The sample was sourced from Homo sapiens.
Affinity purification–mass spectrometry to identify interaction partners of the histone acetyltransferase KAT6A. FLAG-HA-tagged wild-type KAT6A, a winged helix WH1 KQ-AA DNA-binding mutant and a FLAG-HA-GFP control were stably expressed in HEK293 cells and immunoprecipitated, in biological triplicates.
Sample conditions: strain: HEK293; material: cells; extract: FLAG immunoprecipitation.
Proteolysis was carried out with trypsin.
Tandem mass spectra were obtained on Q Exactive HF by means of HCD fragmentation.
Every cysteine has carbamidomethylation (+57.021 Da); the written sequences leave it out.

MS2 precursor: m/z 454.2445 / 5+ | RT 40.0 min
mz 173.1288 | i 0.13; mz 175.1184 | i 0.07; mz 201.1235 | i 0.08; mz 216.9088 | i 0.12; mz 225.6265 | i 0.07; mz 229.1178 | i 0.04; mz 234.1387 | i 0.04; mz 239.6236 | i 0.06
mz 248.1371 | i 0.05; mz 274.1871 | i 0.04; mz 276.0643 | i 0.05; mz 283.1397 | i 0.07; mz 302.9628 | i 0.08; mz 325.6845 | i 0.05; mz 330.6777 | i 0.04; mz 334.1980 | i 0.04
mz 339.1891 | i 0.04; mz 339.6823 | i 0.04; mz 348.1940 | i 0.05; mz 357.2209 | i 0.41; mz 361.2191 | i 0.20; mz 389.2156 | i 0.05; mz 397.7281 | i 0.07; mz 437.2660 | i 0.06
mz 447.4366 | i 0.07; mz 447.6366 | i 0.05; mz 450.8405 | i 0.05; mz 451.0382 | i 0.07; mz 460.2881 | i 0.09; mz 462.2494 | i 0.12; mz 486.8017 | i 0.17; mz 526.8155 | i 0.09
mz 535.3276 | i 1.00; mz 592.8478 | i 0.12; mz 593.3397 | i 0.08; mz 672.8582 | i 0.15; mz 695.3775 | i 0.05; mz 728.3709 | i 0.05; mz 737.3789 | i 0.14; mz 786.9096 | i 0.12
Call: KASAHSIVECDPVRKEVSVR (prob. 0.99)
Modified residues: only the fixed ones
Chemical formula: C95H163N31O31S
Precursor error: +0.4 ppm
Matched intensity: 86%
Cleavages seen: 12 of 19
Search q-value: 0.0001
From protein: Kinesin-like protein KIF11 (KIF11, P52732)
Position in protein: 34-53
Observed mass: 2266.186 Da
Peaks accounted for: 173.13 = internal SI-CO, 175.12 = y1, 201.12 = internal SI, 229.12 = internal VE, 239.62 = b5-NH3++, 248.14 = b5++, 274.19 = y2, 276.06 = internal CD, 283.14 = b6-NH3++, 339.19 = b7-H2O++, 339.68 = b7-NH3++, 348.19 = b7++, 357.22 = y9+++, 361.22 = y3, 389.22 = b8-NH3++, 397.73 = b8++, 437.27 = y7++, 450.84 = precursor-NH3^5, 451.04 = precursor-NH3^5 M+1, 460.29 = y4, 462.25 = b9++, 486.80 = y8++, 526.82 = y9-NH3++, 535.33 = y9++, 592.85 = y10++, 672.86 = y11++, 695.38 = b7, 728.37 = y12-H2O++, 737.38 = y12++, 786.91 = y13++